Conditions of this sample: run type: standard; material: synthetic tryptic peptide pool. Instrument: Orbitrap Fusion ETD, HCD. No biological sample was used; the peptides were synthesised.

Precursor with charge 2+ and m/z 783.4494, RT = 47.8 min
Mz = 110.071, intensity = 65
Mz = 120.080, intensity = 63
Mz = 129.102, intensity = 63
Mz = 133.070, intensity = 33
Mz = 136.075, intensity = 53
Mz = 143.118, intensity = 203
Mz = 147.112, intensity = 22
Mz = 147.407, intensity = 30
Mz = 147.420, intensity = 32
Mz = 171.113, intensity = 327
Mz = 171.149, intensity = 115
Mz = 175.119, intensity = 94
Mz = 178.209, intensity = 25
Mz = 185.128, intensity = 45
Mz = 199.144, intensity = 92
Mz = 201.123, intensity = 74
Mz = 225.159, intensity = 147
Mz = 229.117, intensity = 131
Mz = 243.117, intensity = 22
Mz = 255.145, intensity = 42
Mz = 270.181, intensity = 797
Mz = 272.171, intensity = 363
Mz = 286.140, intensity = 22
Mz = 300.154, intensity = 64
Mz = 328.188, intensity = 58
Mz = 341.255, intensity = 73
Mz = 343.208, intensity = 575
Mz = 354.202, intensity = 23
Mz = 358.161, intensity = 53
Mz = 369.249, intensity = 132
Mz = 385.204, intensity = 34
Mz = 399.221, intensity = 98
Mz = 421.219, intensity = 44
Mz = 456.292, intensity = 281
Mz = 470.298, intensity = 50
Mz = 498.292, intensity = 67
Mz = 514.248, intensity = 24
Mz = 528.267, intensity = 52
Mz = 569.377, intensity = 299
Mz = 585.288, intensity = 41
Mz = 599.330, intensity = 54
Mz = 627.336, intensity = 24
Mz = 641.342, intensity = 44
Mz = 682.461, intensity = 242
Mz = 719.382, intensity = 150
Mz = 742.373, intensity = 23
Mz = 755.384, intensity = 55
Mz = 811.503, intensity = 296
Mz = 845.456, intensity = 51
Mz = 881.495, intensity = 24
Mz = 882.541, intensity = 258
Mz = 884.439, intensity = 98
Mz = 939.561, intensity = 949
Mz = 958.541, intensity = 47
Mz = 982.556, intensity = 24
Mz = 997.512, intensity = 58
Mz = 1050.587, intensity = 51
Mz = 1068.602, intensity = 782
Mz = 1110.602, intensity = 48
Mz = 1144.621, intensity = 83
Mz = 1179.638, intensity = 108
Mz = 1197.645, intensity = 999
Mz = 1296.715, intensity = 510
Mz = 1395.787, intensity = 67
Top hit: GIVVEEGAEILLAPR
Conf.: 0.99
Mods: none
Formula: C70H120N18O22
Monoisotopic mass: 1564.8825 Da
Precursor mass error: +1.1 ppm
Intensity explained: 85%
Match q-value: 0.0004
Observed mass: 1564.884 Da
Termini: one end was not made by the enzyme
Fragment matches:
143.118  a2
171.113  b2
171.149  int VV-CO
175.119  y1
185.128  int LA
199.144  int VV
201.123  int VE-CO
229.117  int VE
255.145  y2-NH3
270.181  b3
272.171  y2
328.188  int VVE
341.255  a4
343.208  y3
358.161  int VEE
369.249  b4
456.292  y4
470.298  a5
498.292  b5
569.377  y5
599.330  y11(2+)
627.336  b6
682.461  y6
811.503  y7
882.541  y8
884.439  b9
939.561  y9
997.512  b10
1050.587  y10-H2O
1068.602  y10
1110.602  b11
1179.638  y11-H2O
1197.645  y11
1296.715  y12
1395.787  y13